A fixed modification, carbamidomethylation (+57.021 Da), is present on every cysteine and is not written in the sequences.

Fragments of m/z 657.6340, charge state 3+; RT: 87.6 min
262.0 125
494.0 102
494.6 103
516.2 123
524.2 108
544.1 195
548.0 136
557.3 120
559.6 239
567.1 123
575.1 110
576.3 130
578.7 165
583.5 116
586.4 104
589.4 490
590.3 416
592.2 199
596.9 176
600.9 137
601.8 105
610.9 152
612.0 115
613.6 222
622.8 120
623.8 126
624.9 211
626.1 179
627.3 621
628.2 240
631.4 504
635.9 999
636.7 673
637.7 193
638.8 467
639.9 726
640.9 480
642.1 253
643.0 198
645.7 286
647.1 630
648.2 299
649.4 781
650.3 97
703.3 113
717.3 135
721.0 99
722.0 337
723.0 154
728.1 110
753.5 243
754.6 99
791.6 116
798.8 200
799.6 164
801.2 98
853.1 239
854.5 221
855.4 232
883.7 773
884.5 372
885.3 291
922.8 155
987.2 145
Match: GFPDELGAEAMMFEALDK
Match confidence: 90%
Modifications: none
Elemental formula: C87H131N19O29S2
Calculated mass: 1969.8802 Da
Error: +0.0 ppm
Matched intensity: 9%
Annotated peaks: 262.0 = y2+, 557.3 = y5-H2O+, 798.8 = b15++, 855.4 = b16++, 883.7 = y16++

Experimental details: Proteins were subjected to digestion with trypsin. The method of fragmentation was CID. Fragment m/z values are accurate only to about 0.5.